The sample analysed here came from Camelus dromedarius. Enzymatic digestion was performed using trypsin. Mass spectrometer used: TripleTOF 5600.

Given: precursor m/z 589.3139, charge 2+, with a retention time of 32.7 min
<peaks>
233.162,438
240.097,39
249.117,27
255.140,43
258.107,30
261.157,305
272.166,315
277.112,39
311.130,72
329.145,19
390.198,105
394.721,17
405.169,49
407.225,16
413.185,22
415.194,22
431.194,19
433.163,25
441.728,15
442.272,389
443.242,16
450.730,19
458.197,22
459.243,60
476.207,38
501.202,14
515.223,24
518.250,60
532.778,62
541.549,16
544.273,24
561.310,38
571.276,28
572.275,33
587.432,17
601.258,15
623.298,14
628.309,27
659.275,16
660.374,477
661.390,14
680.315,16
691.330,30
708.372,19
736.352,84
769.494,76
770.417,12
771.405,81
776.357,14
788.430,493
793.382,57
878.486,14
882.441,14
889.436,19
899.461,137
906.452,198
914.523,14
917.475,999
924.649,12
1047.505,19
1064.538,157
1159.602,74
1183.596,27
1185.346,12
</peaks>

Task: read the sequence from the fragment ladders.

A precursor at m/z 589.3139 with charge 2+ means a neutral mass of 1176.613 Da.

The y-ion series, read from the C-terminus, with a start of 19.018 (water plus a proton):
y2 272.166: +253.148 = a gap that could be P + R
y4 442.272: +170.106 = a gap that could be A + V, or G + L/I
y6 660.374: +218.102 = a gap that could be A + F
y7 788.430: +128.056 = Q
y8 917.475: +129.045 = E
y9 1064.538: +147.063 = F
Between the last y ion and the whole peptide (MH+): 113.08 = L/I

b series, read from the N-terminus, beginning at a proton (1.007):
b2 261.157: +260.150 = a gap that could be F + L/I
b3 390.198: +129.041 = E
b4 518.250: +128.052 = Q
b6 736.352: +218.102 = a gap that could be A + F
b7 793.382: +57.030 = G
b8 906.452: +113.070 = L/I
From the last b ion to the whole peptide (MH+, less water): 253.16 = a gap that could be P + R

These singly charged ions give only part of the sequence: LFEQ{218.102}GL{253.148}. L = Leu or Ile.

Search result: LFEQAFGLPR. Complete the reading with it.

218.102 = AF (calculated 218.106)
253.148 = PR (calculated 253.154)
Whole peptide: calculated 1176.629 Da, measured 1176.613.

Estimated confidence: 99%
Ions assigned:
- 233.162: a2
- 240.097: int EQ-H2O
- 249.117: int FE-CO
- 255.140: y2-NH3
- 258.107: int EQ
- 261.157: b2
- 272.166: y2
- 277.112: int FE
- 311.130: int EQA-H2O
- 329.145: int EQA
- 390.198: b3
- 394.721: y7++
- 405.169: int FEQ
- 442.272: y4
- 450.730: y8-NH3++
- 459.243: y8++
- 476.207: int FEQA
- 518.250: b4
- 532.778: y9++
- 571.276: b5-H2O
- 572.275: b5-NH3
- 660.374: y6
- 708.372: a6
- 736.352: b6
- 771.405: y7-NH3
- 776.357: b7-NH3
- 788.430: y7
- 793.382: b7
- 889.436: b8-NH3
- 899.461: y8-H2O
- 906.452: b8
- 917.475: y8
- 1047.505: y9-NH3
- 1064.538: y9